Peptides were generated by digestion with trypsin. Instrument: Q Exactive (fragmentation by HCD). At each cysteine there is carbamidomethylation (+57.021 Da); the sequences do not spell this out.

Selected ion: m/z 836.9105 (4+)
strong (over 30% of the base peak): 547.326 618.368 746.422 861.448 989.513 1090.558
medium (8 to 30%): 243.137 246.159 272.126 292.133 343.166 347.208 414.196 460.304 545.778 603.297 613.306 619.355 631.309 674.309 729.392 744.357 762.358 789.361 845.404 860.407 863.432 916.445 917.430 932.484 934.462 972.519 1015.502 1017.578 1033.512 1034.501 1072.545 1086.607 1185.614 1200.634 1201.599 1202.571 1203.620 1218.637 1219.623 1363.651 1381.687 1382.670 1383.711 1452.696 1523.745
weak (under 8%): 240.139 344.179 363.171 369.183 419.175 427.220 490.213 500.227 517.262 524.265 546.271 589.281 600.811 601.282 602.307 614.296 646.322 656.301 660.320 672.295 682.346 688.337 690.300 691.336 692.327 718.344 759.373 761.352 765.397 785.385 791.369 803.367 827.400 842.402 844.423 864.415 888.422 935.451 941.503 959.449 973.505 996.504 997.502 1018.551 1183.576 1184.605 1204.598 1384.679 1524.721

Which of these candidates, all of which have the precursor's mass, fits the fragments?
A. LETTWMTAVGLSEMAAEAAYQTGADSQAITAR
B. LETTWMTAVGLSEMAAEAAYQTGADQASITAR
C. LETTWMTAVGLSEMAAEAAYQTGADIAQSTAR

LETTWMTAVGLSEMAAEAAYQTGADQASITAR, choice B. Ion types: b and y; matched: 18 for A, 20 for B and 18 for C.

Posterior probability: 99%
Explained peaks: 246.159: y2+; 347.208: y3+; 547.326: y5+; 618.368: y6+; 746.422: y7+; 861.448: y8+; 932.484: y9+; 989.513: y10+; 1090.558: y11+; 545.778: y11++; 1218.637: y12+; 1381.687: y13+; 691.336: y13++; 1452.696: y14+; 1523.745: y15+; 243.137: b2+; 344.179: b3+; 631.309: b5+; 762.358: b6+; 1033.512: b9+; 1203.620: b11+; 729.392: y7-NH3+; 844.423: y8-NH3+; 1072.545: y11-H2O+; 1201.599: y12-NH3+; 600.811: y12-H2O++; 1363.651: y13-H2O+; 682.346: y13-H2O++; 718.344: y14-NH3++; 427.220: b4-H2O+; 613.306: b5-H2O+; 744.357: b6-H2O+; 845.404: b7-H2O+; 916.445: b8-H2O+; 1015.502: b9-H2O+; 1185.614: b11-H2O+; 272.126: AAE internal; 292.133: YQ internal; 343.166: AAEA internal; 363.171: AYQ internal; 490.213: WMTA internal